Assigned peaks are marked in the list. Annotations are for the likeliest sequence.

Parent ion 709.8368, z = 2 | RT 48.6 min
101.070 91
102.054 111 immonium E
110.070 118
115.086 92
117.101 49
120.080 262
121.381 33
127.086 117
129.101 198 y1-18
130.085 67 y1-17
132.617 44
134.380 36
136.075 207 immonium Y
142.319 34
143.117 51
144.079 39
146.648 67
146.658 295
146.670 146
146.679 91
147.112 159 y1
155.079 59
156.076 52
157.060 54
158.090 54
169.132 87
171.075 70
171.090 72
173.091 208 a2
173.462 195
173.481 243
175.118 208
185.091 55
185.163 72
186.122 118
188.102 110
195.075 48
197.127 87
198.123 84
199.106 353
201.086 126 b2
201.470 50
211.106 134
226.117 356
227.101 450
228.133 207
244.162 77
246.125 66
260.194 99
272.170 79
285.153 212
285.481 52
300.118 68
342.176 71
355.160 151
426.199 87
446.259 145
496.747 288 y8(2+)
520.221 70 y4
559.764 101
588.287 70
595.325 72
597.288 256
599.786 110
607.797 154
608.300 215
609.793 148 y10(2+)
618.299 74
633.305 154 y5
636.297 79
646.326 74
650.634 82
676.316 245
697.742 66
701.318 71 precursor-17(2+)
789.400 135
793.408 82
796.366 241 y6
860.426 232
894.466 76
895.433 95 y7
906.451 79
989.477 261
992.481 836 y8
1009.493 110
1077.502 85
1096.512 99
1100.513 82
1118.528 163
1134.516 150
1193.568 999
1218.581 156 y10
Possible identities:
#1 AEPEPVYIDEEK - 0.99
Modified residues: none
Molecular formula: C63H95N13O24
Calculated mass: 1417.6613 Da
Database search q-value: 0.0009

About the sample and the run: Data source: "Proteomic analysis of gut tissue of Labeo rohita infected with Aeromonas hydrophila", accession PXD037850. Sample species: Labeo rohita. Experimental condition: material: intestine tissue; treatment: vehicle (PBS injection); time: 48 hours post infection. enzyme=trypsin. Instrument = Orbitrap Fusion; fragmentation = HCD.